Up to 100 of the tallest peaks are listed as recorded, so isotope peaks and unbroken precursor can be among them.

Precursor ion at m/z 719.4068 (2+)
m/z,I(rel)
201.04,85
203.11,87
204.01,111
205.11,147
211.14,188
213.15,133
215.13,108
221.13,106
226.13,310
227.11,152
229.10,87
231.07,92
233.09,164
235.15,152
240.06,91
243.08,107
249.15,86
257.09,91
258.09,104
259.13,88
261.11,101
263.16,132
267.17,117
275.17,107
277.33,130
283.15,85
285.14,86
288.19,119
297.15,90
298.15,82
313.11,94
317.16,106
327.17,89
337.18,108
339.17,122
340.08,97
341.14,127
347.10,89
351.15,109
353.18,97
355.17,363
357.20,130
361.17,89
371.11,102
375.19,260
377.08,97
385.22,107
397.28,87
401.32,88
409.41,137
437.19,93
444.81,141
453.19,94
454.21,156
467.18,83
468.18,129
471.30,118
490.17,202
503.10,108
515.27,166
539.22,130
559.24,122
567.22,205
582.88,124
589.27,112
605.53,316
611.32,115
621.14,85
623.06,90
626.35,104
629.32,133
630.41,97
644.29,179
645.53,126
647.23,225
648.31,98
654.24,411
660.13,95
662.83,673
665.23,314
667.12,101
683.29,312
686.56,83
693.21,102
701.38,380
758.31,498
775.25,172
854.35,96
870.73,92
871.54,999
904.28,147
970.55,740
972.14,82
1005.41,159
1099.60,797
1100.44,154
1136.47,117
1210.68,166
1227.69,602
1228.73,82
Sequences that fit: {"LPKNINGTDPIQK": "90%"}
Modified residues: none; Formula: C63H108N18O20; Calculated mass: 1436.7987 Da; Precursor error: +0.2 ppm; Matched intensity: 26%; Protein: Anoctamin-6 (ANO6, Q4KMQ2); Neutral mass: 1436.799 Da; Residues the ladder does not order: I5-N6, T8-I11, Q12-K13
Assignments: y(2) = 275.17; y(6) = 701.38; y(6)(2+) = 351.15; y(7) = 758.31; y(10) = 1099.60; y(11) = 1227.69; y(12)(2+) = 662.83; b(2) = 211.14; b(3) = 339.17; b(4) = 453.19; y(2)-NH3 = 258.09; y(11)-NH3 = 1210.68; y(11)-H2O(2+) = 605.53; y(10) M+1 = 1100.44; y(11) M+1 = 1228.73

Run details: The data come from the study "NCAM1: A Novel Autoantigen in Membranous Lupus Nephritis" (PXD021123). Sample origin: Homo sapiens. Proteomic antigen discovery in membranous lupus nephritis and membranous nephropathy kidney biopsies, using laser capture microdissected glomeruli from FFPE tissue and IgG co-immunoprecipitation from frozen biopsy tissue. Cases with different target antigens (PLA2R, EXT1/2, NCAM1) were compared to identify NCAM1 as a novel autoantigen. Peptides were produced with trypsin as the protease. Instrument of acquisition: Orbitrap Fusion Lumos. Fragments were measured at unit resolution, so match them within 0.5 m/z.